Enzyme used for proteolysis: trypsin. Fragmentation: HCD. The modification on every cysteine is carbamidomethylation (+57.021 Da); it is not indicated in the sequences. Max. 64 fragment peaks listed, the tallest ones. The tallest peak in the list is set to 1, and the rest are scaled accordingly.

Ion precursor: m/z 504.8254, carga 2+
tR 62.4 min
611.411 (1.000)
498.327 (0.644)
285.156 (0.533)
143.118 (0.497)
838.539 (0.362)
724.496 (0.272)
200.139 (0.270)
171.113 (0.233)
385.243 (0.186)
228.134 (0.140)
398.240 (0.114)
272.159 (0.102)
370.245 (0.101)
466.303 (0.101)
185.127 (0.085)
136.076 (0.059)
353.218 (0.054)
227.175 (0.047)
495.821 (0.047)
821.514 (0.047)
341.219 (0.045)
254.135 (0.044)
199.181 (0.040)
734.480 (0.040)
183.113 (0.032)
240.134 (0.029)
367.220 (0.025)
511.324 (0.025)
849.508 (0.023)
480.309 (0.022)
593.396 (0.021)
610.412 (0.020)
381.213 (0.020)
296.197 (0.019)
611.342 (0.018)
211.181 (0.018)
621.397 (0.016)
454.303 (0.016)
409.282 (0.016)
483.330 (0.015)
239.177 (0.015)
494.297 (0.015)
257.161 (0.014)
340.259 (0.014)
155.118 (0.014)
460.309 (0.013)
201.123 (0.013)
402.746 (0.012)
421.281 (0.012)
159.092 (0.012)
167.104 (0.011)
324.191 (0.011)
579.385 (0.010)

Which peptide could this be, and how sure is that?
GLNIILISR[Label:13C(6)15N(4)] 0.99

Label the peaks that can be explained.
185.127 [y1+], 272.159 [y2+], 385.243 [y3+], 498.327 [y4+], 611.411 [y5+], 724.496 [y6+], 838.539 [y7+], 171.113 [b2+], 285.156 [b3+], 398.240 [b4+], 511.324 [b5+], 480.309 [y4-H2O+], 593.396 [y5-H2O+], 821.514 [y7-NH3+], 381.213 [b4-NH3+], 494.297 [b5-NH3+], 143.118 [a2+], 257.161 [a3+], 370.245 [a4+], 483.330 [a5+], 495.821 [prec-H2O++], 183.113 [internal IS-H2O], 199.181 [internal II-CO], 200.139 [internal LN-CO], 201.123 [internal IS], 227.175 [internal II], 228.134 [internal LN], 340.259 [internal IIL], 341.219 [internal LNI], 454.303 [internal LNII]

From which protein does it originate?
Inactive hydroxysteroid dehydrogenase-like protein 1 (HSDL1, Q3SXM5), residues 91 to 99.

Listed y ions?
y1, y2, y3, y4, y5, y6 and y7.

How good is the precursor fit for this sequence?
With a calculated m/z of 504.8256, the error comes to -0.4 ppm.